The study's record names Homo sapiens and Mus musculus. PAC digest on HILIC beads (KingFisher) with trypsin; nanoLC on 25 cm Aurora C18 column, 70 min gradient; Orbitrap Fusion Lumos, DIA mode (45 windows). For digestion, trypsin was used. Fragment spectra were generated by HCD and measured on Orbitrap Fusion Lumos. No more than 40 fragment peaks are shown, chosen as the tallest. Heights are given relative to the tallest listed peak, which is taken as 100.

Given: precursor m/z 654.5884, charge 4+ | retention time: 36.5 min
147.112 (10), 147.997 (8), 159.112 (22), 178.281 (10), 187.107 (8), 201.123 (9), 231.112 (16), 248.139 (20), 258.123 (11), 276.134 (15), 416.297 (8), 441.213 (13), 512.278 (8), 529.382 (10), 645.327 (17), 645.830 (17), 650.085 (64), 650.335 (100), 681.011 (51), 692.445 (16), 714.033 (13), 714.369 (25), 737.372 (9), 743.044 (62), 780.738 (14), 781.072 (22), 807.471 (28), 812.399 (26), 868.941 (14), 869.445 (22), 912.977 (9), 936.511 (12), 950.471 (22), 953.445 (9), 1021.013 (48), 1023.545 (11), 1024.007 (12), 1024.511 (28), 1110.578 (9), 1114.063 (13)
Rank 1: QFISVSESTRTAPTSSEDYLRLK (99%)
Modifications: none
Formula: C113H183N31O40
Theoretical neutral mass: 2614.3239 Da
Explained intensity: 77%
Bond coverage: 13 of 22
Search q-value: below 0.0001
Protein match: Breast cancer type 2 susceptibility protein (BRCA2, P51587)
Position in protein: 3361-3383
Protein's organism: Homo sapiens
Residues the ladder does not order: Q1-F2, S6-E7, S8-T14, R21-L22
Peak identities:
147.112 10 y1
147.997 8 ?
159.112 22 int(SV-CO)
178.281 10 ?
187.107 8 int(SV)
201.123 9 int(IS)
231.112 16 ?
248.139 20 a2
258.123 11 b2-H2O
276.134 15 b2
416.297 8 y3
441.213 13 ?
512.278 8 y8(2+)
529.382 10 y4
645.327 17 b6-NH3
645.830 17 ?
650.085 64 precursor-H2O(4+)
650.335 100 precursor-NH3(4+)
681.011 51 y18(3+)
692.445 16 y5
714.033 13 y19(3+)
714.369 25 y19(3+) iso1
737.372 9 ?
743.044 62 y20(3+)
780.738 14 y21(3+)
781.072 22 y21(3+) iso1
807.471 28 y6
812.399 26 ?
868.941 14 ?
869.445 22 ?
912.977 9 y16(2+)
936.511 12 y7
950.471 22 ?
953.445 9 b18-H2O(2+)
1021.013 48 y18(2+)
1023.545 11 y8
1024.007 12 ?
1024.511 28 ?
1110.578 9 y9
1114.063 13 y20(2+)